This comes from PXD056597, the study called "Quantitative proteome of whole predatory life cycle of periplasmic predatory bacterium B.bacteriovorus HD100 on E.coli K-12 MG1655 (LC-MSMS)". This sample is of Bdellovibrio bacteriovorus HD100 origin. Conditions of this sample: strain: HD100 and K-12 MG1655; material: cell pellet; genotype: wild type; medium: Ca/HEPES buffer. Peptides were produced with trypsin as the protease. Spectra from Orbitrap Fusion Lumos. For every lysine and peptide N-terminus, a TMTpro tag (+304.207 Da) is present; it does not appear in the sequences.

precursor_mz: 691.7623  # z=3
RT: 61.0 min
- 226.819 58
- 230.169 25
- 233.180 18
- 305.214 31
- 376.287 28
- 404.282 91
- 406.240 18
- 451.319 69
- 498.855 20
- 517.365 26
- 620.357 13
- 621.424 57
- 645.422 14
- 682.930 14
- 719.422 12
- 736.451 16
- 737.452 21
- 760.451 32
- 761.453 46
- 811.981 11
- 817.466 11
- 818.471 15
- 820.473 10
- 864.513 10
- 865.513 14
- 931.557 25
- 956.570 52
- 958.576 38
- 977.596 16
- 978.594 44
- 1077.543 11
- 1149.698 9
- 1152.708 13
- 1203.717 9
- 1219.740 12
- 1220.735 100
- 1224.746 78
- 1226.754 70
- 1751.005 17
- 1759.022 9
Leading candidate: VSEVTAADLKK - 0.99
Elemental formula: C74[13C]21H164N16[15N]6O27
Calculated monoisotopic mass: 2072.2663 Da
Mass error: -0.6 ppm
Intensity explained: 24%
Cleavages seen: 6 of 10
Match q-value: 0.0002
Protein: GP-PDE domain-containing protein (Bd2198, Q6ML24)
Protein positions: 96-106
Taxon: Bdellovibrio bacteriovorus
Order taken from the database: S2-E3, A6-D8, L9-K10
Ion assignments:
305.21 tag ion
376.29 a1
404.28 b1
451.32 y1
498.86 y3++
620.36 b3
719.42 b4
811.98 b10++
820.47 b5